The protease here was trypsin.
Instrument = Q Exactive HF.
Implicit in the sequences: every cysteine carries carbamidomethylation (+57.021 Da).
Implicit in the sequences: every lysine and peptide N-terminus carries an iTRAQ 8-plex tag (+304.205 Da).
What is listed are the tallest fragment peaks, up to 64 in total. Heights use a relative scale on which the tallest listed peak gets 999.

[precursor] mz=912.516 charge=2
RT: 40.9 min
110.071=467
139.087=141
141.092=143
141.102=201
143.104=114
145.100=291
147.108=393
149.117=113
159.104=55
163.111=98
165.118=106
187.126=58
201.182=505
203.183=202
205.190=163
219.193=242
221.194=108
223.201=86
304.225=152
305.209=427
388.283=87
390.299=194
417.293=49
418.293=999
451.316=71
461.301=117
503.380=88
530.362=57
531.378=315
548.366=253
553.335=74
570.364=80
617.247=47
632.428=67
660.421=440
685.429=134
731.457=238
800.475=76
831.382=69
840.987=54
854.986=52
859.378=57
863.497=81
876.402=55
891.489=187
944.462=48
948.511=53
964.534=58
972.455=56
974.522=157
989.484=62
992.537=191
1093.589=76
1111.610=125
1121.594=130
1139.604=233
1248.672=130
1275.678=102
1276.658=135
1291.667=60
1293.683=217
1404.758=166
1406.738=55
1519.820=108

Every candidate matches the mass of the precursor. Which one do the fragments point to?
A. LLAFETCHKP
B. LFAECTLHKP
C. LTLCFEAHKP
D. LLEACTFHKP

D = LLEACTFHKP. Count of matched b and y ions: 8 for A, 7 for B, 8 for C and 12 for D.

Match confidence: near certain, 99%
What each peak is: 110.07 -> Imm-H, 305.21 -> cleaved tag, 390.30 -> a(1), 418.29 -> b(1), 503.38 -> a(2), 530.36 -> y(2)-H2O, 531.38 -> b(2), 548.37 -> y(2), 570.36 -> internal HK, 632.43 -> a(3), 660.42 -> b(3), 685.43 -> y(3), 731.46 -> b(4), 854.99 -> b(9)^2, 863.50 -> a(5), 891.49 -> b(5), 974.52 -> b(6)-H2O, 992.54 -> b(6), 1111.61 -> a(7), 1121.59 -> b(7)-H2O, 1139.60 -> b(7), 1248.67 -> a(8), 1276.66 -> b(8), 1406.74 -> y(9)